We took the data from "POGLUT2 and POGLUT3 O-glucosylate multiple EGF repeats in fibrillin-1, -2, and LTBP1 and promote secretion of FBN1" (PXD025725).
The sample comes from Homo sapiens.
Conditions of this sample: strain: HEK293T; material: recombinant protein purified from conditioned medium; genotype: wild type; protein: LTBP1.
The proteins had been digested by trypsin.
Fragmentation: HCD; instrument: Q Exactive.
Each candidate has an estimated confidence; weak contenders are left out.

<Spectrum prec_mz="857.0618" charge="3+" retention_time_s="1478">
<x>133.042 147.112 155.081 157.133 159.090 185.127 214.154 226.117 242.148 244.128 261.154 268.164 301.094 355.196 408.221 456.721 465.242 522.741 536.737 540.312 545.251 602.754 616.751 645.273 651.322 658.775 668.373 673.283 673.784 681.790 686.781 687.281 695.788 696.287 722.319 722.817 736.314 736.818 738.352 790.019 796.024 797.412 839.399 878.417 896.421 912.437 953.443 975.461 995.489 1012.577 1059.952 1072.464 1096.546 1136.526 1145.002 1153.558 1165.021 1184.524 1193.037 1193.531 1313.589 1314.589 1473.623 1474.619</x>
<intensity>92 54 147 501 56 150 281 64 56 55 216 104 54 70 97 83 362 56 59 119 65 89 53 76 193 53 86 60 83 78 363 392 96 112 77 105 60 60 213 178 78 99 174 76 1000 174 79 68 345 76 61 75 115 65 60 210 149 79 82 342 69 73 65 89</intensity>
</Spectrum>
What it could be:
1) ALPGLSK[Carbamidomethyl]QEDC[Carbamidomethyl]C[Carbamidomethyl]GTVGTSWGFNK: 30%
2) [Carbamidomethyl]-ALPGLSKQEDC[Carbamidomethyl]C[Carbamidomethyl]GTVGTSWGFNK: 30%
3) ALPGLSKQE[Carbamidomethyl]DC[Carbamidomethyl]C[Carbamidomethyl]GTVGTSWGFNK: 5%
4) ALPGLSKQED[Carbamidomethyl]C[Carbamidomethyl]C[Carbamidomethyl]GTVGTSWGFNK: 5%
5) none of these: 30%
Measured neutral mass: 2568.164 Da
Peak identities for the leading candidate:
ion	m/z
C(cam) immonium	133.042
y1	147.112
internal PG	155.081
a2	157.133
W immonium	159.090
b2	185.127
y2-NH3	244.128
y2	261.154
internal LPG	268.164
internal PGLS	355.196
y3	408.221
y4	465.242
internal PGLSK[Carbamidomethyl]	540.312
y5	651.322
internal PGLSK[Carbamidomethyl]Q	668.373
y6	738.352
y7	839.399
y8-H2O	878.417
y8	896.421
y9	995.489
b20-H2O++	1072.464
y11-NH3	1136.526
y11	1153.558
y21-NH3++	1184.524
y21++	1193.037
y12	1313.589
y12 iso1	1314.589